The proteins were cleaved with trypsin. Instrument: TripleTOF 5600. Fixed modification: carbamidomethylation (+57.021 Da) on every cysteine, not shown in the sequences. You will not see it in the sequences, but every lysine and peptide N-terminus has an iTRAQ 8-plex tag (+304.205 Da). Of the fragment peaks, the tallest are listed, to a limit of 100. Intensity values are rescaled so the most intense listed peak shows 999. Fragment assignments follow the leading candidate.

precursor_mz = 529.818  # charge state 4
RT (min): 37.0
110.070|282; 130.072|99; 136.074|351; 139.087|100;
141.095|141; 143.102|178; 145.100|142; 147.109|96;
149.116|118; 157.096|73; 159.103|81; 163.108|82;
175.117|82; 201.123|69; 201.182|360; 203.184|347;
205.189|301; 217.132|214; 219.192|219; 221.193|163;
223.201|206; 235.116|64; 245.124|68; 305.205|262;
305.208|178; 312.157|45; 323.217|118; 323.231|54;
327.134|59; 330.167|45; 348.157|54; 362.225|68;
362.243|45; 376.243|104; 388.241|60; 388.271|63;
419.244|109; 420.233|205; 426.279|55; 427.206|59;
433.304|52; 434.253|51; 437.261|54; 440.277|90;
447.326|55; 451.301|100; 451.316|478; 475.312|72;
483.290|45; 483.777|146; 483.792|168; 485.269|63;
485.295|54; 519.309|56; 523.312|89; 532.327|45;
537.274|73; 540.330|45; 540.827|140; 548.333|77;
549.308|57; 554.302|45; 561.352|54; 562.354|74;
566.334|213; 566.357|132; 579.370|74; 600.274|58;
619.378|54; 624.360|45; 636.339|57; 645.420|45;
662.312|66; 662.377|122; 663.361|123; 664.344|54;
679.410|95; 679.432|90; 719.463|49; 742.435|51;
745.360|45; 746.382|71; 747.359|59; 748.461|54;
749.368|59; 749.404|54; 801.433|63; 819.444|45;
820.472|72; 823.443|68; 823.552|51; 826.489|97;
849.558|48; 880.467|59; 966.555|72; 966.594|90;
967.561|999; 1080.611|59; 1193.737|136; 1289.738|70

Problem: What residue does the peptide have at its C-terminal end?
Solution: K, that is, lysine.

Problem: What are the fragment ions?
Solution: 451.316 (y(1) +K), 566.334 (y(2) +D), 679.432 (y(3) +I), 826.489 (y(4) +F), 566.357 (y(9)³⁺), 420.233 (b(1) +D), 967.561 (b(3) +KD), 540.827 (b(4)²⁺ +I), 1193.737 (b(5) +I), 433.304 (y(1)-H2O), 548.333 (y(2)-H2O), 549.308 (y(2)-NH3), 624.360 (y(8)-NH3²⁺)

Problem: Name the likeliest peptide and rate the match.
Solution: DKDIIPFIDK
Conf.: secure
Other possibilities: none found

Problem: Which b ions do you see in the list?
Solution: b1, b3, b4 and b5.

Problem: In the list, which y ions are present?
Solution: y1, y2, y3, y4 and y9.

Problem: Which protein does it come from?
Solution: B30.2/SPRY domain-containing protein (ASH2L, A0ABI7Y9Y9), residues 194 to 203.

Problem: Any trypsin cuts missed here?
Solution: Number missed: 1, directly after K2.